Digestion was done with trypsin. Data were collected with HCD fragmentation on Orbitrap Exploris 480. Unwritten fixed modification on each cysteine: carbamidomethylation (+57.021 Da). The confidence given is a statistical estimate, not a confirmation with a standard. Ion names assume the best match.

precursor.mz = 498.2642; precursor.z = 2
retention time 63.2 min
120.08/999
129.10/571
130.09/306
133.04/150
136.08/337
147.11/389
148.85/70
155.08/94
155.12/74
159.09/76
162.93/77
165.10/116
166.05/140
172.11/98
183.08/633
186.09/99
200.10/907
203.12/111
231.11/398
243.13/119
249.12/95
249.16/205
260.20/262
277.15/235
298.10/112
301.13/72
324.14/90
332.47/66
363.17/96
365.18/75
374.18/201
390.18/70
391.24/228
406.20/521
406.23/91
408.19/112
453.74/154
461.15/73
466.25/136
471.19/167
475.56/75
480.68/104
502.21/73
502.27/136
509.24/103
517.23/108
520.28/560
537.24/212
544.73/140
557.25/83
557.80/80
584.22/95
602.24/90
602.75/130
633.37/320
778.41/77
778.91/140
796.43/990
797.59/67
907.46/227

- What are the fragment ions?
  147.11 y1 +K, 260.20 y2 +L, 391.24 y3 +M, 520.28 y4 +E, 633.37 y5 +I, 796.43 y6 +Y, 200.10 b2 +AQ, 363.17 b3 +Y, 129.10 y1-H2O, 130.09 y1-NH3, 502.27 y4-H2O, 778.41 y6-H2O, 907.46 y7-NH3, 453.74 y7-H2O++, 183.08 b2-NH3, 172.11 a2, 243.13 IE internal, 249.16 YI-CO internal, 277.15 YI internal, 374.18 IEM internal, 406.20 YIE internal, 537.24 YIEM internal, 136.08 Imm-Y

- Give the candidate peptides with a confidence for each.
  - AQYIEMLK | 99%

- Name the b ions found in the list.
  b2 and b3.

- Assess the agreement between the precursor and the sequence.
  Theory gives m/z 498.2652; the error is then -1.9 ppm.